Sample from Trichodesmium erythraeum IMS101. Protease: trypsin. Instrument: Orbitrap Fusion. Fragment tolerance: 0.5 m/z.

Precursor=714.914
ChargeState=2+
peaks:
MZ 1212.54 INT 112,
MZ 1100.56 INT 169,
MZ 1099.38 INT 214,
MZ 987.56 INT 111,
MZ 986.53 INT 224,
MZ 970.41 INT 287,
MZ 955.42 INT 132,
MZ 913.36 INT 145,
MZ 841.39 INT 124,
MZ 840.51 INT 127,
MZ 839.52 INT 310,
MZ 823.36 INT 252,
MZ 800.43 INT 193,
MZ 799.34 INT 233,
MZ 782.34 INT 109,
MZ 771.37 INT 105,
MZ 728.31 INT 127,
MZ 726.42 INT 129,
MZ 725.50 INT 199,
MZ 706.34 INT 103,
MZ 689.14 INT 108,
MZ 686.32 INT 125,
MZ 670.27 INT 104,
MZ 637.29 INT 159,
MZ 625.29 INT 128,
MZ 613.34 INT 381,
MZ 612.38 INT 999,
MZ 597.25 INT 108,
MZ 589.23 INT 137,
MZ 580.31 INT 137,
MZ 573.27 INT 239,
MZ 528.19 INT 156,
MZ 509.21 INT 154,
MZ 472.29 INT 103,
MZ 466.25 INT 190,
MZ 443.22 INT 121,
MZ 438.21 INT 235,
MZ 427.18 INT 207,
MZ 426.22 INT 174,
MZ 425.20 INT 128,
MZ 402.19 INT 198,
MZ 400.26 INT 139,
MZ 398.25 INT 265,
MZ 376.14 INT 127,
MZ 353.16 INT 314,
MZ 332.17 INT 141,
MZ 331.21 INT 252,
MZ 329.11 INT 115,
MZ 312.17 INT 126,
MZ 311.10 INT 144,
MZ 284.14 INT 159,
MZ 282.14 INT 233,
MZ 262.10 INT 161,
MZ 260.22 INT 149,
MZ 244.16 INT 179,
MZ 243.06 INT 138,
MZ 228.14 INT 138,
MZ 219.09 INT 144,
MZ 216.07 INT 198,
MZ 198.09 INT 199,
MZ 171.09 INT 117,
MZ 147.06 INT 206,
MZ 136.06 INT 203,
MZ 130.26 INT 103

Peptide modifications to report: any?
No, nothing to report.

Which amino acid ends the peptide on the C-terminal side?
Lysine (K).

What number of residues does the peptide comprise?
A total of 13 residues.

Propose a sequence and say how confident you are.
QSINFNLPLAALK (high)

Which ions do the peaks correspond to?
[(147.06, "y1"), (198.09, "b2-H2O"), (216.07, "b2"), (260.22, "y2"), (311.10, "b3-H2O"), (329.11, "b3"), (331.21, "y3"), (402.19, "y4"), (425.20, "b4-H2O"), (426.22, "b4-NH3"), (443.22, "b4"), (573.27, "b5-NH3"), (612.38, "y6"), (613.34, "y6 isotope"), (686.32, "b6-H2O"), (725.50, "y7"), (799.34, "b7-H2O"), (839.52, "y8"), (840.51, "y8 isotope"), (986.53, "y9"), (987.56, "y9 isotope")]

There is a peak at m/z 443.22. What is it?
m/z 443.22 is labelled b4, which refers to the first 4 residues (QSIN), charge 1+.

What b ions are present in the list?
b2, b3 and b4.

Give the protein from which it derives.
SMP-30/Gluconolaconase/LRE-like region (Tery_1771, Q114P3), residues 324 to 336.

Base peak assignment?
m/z 612.38 is identified as y6, representing the last 6 residues (PLAALK), charge 1+.